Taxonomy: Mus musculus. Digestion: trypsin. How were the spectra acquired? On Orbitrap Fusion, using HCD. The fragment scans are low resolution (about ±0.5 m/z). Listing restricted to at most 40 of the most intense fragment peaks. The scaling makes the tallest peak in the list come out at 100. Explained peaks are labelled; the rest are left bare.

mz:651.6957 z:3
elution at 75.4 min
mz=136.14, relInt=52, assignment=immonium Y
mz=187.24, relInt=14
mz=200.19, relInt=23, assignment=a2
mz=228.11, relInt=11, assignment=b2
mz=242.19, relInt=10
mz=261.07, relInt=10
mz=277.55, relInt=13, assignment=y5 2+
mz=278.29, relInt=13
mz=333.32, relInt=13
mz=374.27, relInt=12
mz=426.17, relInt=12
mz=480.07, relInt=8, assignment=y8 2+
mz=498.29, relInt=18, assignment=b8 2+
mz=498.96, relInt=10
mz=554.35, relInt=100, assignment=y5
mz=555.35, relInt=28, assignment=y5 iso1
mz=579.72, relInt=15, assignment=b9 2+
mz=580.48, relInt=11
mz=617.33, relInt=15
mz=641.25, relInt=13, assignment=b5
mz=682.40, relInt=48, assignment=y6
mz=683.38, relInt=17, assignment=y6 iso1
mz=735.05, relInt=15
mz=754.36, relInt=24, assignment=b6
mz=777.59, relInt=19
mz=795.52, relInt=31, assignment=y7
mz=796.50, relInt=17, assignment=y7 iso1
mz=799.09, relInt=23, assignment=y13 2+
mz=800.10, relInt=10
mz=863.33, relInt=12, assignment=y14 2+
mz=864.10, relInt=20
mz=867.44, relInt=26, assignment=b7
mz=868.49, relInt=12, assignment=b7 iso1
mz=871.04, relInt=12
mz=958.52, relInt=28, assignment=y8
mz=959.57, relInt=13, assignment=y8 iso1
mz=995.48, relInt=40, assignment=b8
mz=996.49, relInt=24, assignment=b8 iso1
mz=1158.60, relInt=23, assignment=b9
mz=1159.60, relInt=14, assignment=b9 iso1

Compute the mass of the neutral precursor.
Computed: 1952.065 Da. Method: (m/z − 1.00728) × 3.

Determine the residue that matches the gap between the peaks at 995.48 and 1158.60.
Measured gap 163.12 versus residue mass 163.06: a match to tyrosine (Y).

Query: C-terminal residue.
That is lysine (K).

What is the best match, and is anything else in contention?
NLEHFLLQYLQPRPGK (prob. 99%)

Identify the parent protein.
Mitochondrial tRNA-specific 2-thiouridylase 1 (Trmu, Q9DAT5), residues 228 to 243.